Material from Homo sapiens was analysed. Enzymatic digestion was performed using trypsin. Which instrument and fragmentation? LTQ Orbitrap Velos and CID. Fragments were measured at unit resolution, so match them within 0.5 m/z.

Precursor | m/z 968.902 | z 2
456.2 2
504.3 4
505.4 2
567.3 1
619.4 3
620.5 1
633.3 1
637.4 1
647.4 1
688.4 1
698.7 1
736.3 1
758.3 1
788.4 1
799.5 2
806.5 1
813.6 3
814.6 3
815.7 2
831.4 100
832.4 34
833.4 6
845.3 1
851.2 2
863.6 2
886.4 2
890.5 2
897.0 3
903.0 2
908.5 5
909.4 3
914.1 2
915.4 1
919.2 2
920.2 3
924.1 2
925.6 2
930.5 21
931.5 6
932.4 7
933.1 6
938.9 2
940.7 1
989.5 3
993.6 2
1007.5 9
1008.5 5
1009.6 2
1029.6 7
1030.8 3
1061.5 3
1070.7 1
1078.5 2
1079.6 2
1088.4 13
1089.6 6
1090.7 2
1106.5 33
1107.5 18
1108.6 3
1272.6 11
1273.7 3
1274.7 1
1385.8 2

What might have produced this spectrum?
GYSDEIY(+79.97)VVPDDSQNR (95%); or GYS(+79.97)DEIYVVPDDSQNR (5%)
Same sequence; the site is what is uncertain.

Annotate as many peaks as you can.
504.3,y4+
619.4,y5+
831.4,y7+
930.5,y8+
1029.6,y9+
1272.6,y10+
908.5,b7+
1007.5,b8+
1106.5,b9+
814.6,y7-NH3+
989.5,b8-H2O+
1088.4,b9-H2O+
505.4,y4+ isotope
620.5,y5+ isotope
832.4,y7+ isotope
909.4,b7+ isotope
931.5,y8+ isotope
1008.5,b8+ isotope
1089.6,b9-H2O+ isotope
1107.5,b9+ isotope
1273.7,y10+ isotope

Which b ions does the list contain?
b7, b8 and b9.

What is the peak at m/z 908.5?
Peak m/z 908.5 -> b7+: the first 7 residues (GYSDEIY), charge 1+.

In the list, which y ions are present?
y4, y5, y7, y8, y9 and y10.

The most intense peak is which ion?
Ion: y7+. m/z: 831.4. Corresponds to the last 7 residues (PDDSQNR), charge 1+.